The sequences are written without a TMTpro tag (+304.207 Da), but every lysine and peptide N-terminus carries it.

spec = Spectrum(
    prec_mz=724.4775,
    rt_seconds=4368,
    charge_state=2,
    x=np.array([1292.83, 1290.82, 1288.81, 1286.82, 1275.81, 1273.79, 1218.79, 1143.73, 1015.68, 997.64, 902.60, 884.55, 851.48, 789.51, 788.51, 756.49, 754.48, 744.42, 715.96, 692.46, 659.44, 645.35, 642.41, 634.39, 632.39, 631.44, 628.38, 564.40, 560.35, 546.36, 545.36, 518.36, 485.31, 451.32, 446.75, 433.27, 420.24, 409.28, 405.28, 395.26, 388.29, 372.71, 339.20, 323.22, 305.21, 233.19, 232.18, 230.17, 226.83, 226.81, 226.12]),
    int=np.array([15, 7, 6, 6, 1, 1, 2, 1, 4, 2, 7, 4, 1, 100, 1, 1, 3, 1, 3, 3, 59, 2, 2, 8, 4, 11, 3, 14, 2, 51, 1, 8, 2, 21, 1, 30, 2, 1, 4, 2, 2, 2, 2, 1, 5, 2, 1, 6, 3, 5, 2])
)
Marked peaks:
451.32,y1 +K
564.40,y2 +L
692.46,y3 +Q
789.51,y4 +P
395.26,y4++
902.60,y5 +I
1015.68,y6 +L
433.27,b1 +Q
546.36,b2 +L
659.44,b3 +I
756.49,b4 +P
884.55,b5 +Q
997.64,b6 +L
642.41,b3-NH3
405.28,a1
518.36,a2
631.44,a3
715.96,precursor-NH3++
226.12,int. PQ
339.20,int. IPQ
305.21,cleaved tag
Suggested sequence: QLIPQLK (prob. 99%)
PTMs: only the fixed ones
Chemical formula: C55[13C]14H120N12[15N]4O16
Theoretical neutral mass: 1446.9419 Da
Cleavages seen: 6 of 6
Observed mass: 1446.940 Da
Stretches of unproven order: none

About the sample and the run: Peptides were produced with trypsin as the protease. The spectra were recorded on Orbitrap Fusion Lumos.